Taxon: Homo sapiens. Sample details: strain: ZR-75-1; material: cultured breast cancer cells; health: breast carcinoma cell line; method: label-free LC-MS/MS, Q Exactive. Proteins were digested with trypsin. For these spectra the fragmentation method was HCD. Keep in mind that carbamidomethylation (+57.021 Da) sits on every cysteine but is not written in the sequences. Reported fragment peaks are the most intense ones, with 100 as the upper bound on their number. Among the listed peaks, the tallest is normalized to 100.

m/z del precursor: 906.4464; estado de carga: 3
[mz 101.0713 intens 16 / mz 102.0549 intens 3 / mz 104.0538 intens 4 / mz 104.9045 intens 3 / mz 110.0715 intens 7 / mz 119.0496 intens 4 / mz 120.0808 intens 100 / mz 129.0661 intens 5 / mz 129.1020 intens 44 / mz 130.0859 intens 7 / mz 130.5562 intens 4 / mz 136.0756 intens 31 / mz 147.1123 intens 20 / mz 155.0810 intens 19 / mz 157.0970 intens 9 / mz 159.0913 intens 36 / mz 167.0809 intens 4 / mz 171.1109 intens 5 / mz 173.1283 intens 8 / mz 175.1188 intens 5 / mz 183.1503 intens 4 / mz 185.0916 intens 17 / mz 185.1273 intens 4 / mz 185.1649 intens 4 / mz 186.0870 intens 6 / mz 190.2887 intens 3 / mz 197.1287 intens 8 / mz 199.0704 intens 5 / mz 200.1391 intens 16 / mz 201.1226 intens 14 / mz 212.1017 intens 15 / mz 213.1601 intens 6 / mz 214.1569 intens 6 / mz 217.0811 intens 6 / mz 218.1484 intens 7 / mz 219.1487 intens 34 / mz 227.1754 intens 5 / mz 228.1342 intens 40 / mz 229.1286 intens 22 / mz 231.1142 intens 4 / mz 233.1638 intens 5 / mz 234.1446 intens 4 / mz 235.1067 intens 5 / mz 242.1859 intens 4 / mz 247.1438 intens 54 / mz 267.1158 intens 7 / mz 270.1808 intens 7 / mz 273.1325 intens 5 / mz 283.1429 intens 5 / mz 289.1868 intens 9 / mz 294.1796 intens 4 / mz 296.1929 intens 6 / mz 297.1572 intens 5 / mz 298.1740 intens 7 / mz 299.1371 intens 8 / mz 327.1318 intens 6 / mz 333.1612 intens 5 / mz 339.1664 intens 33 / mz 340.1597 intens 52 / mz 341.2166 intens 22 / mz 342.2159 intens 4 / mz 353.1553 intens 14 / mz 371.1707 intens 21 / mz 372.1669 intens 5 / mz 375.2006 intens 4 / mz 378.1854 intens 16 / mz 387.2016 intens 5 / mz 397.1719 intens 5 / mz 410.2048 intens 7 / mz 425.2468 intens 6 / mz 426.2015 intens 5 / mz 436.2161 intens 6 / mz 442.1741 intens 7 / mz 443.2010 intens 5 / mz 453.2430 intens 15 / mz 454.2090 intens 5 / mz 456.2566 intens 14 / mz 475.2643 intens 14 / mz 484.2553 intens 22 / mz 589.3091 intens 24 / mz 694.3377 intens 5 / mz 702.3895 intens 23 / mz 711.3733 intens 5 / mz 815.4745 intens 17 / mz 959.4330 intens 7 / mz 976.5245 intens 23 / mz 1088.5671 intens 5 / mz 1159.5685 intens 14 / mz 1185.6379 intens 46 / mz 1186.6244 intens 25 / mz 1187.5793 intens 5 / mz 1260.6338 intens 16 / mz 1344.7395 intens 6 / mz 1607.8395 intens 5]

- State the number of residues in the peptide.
  A total of 23 residues.

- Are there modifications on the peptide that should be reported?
  No.

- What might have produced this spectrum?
  1. VFMYYFDNPGGQIPSWLINWAAK | 99%

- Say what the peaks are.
  147.1123 = y1, 218.1484 = y2, 289.1868 = y3, 475.2643 = y4, 589.3091 = y5, 702.3895 = y6, 815.4745 = y7, 1185.6379 = y10, 247.1438 = b2, 378.1854 = b3, 129.1020 = y1-H2O, 130.0859 = y1-NH3, 200.1391 = y2-H2O, 201.1226 = y2-NH3, 219.1487 = a2, 212.1017 = internal PGG, 298.1740 = internal IPS, 340.1597 = internal PGGQ, 341.2166 = internal LIN, 371.1707 = internal PSW, 372.1669 = internal NWA, 387.2016 = internal SWL, 443.2010 = internal NWAA, 453.2430 = internal PGGQI, 484.2553 = internal IPSW, 101.0713 = imm. Q, 104.0538 = imm. M, 120.0808 = imm. F, 136.0756 = imm. Y, 159.0913 = imm. W

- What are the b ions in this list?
  b2 and b3.

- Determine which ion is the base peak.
  m/z: 120.0808 | Ion: imm. F | Description: the immonium ion of phenylalanine

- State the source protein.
  Phosphatidylcholine transfer protein (PCTP, Q9UKL6), residues 171 to 193.

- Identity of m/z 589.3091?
  It is y5 at m/z 589.3091: the last 5 residues (NWAAK), charge 1+.